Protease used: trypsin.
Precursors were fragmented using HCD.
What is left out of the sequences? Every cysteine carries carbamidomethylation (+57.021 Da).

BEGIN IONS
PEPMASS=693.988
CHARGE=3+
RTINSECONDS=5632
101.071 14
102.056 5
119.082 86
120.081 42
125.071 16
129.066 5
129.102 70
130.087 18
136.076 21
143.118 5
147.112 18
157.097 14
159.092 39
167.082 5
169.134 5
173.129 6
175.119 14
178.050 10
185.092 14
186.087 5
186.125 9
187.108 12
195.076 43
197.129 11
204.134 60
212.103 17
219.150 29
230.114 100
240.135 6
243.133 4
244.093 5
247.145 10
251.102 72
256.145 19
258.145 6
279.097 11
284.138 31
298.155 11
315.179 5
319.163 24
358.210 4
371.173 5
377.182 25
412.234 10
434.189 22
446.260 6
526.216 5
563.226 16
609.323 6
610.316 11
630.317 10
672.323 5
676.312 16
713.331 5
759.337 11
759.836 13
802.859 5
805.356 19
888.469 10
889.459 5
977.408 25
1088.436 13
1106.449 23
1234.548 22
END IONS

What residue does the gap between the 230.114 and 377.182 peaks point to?
A residue mass of 147.068, that of phenylalanine (F), matches the observed gap of 147.068.

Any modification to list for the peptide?
Yes. Present: deamidation on N16.

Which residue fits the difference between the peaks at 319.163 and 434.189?
Here the gap is 115.026, a match for aspartate (D) with its residue mass of 115.027.

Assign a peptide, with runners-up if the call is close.
TQFVSPWKEGDELEDN[+0.9840]GK
Probability correct: 99%

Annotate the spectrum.
- immonium Q, 101.071
- immonium E, 102.056
- immonium F, 120.081
- y1-H2O, 129.102
- y1-NH3, 130.087
- y1, 147.112
- internal SP-CO, 157.097
- immonium W, 159.092
- internal SP-H2O, 167.082
- internal SP, 185.092
- y2-H2O, 186.125
- y2-NH3, 187.108
- y2, 204.134
- b2-H2O, 212.103
- internal FV-CO, 219.150
- b2, 230.114
- internal KE-H2O, 240.135
- internal EL, 243.133
- internal FV, 247.145
- internal PW-CO, 256.145
- internal KE, 258.145
- internal PW, 284.138
- internal WK, 315.179
- y3, 319.163
- internal SPW, 371.173
- b3, 377.182
- internal PWK, 412.234
- y4, 434.189
- y5, 563.226
- y6, 676.312
- y13^2, 759.337
- y13^2 iso1, 759.836
- y14^2, 802.859
- y7, 805.356
- y9, 977.408
- y10-H2O, 1088.436
- y10, 1106.449
- y11, 1234.548

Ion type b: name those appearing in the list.
b2 and b3.

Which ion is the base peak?
At m/z 230.114: b2, corresponding to the first 2 residues (TQ), charge 1+.